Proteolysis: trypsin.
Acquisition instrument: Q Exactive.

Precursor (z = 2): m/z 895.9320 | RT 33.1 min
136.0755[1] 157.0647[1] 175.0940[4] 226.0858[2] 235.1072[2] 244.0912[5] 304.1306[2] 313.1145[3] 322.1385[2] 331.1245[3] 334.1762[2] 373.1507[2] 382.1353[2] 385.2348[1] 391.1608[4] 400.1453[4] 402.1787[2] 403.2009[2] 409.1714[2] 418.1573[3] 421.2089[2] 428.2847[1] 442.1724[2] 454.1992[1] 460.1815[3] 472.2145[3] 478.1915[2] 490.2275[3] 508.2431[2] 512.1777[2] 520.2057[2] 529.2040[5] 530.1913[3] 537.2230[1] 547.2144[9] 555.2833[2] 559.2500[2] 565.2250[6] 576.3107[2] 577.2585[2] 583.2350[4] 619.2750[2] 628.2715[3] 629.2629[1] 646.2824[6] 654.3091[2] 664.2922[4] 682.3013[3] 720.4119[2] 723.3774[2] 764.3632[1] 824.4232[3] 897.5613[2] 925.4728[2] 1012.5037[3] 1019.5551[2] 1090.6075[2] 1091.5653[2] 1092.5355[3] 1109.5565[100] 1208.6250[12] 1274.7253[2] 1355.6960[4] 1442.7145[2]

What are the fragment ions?
- 576.31: y5
- 723.38: y6 +F
- 824.42: y7 +T
- 925.47: y8 +T
- 1012.50: y9 +S
- 1109.56: y10 +P
- 555.28: y10^2
- 1208.63: y11 +V
- 1355.70: y12 +F
- 1442.71: y13 +S
- 583.24: b6
- 682.30: b7 +V
- 1092.54: y10-NH3
- 244.09: b3-H2O
- 331.12: b4-H2O
- 418.16: b5-H2O
- 565.23: b6-H2O
- 664.29: b7-H2O
- 654.31: a7
- 235.11: internal SF
- 304.13: internal SSF-H2O
- 322.14: internal SSF
- 334.18: internal SFV
- 409.17: internal SSSF
- 421.21: internal SSFV

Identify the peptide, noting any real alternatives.
  SSSSSFVPSTTFSSNLR [99%]

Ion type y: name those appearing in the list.
y5, y6, y7, y8, y9, y10, y11, y12 and y13.

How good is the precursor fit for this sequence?
Using the theoretical m/z of 895.9314, one obtains an error of +0.7 ppm.

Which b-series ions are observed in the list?
b6 and b7.

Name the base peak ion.
The ion y10 gives the peak at m/z 1109.5565; it corresponds to the last 10 residues (PSTTFSSNLR), charge 1+.